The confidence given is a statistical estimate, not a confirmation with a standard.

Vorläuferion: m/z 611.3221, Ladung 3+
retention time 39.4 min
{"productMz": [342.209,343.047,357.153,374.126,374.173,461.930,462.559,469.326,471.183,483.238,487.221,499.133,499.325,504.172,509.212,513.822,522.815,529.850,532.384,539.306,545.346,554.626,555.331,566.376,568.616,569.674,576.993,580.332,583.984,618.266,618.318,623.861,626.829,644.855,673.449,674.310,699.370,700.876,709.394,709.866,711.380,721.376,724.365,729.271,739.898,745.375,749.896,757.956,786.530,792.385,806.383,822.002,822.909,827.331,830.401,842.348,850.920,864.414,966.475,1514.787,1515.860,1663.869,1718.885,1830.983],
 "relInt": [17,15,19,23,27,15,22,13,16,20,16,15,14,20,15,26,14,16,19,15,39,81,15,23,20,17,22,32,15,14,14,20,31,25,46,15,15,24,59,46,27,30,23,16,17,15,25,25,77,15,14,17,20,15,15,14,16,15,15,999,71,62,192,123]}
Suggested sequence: LGFPEEDEEIKKLER
Posterior probability: 0.90
Mods: none
Error: +4.4 ppm
Backbone bonds with an ion: 9 of 14
Stretches of unproven order: P4-E5, K12-R15
Fragment matches:
1514.787	y12+
1718.885	y14+
554.626	y13+++
786.530	y6+
673.449	y5+
545.346	y4+
580.332	y9++
374.173	internal FPE
644.855	y10++
374.126	internal EED
729.271	internal PEEDEE
522.815	y8++

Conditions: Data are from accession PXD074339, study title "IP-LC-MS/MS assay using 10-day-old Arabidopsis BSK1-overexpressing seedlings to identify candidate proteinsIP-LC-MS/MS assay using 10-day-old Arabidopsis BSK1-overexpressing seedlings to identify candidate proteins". Biological source: Arabidopsis thaliana. Conditions of this sample: material: seedlings; time: 10 days; extract: anti-GFP immunoprecipitation. The protein sample was treated with trypsin for digestion. For these measurements the instrument was timsTOF Pro and fragmentation was done by CID.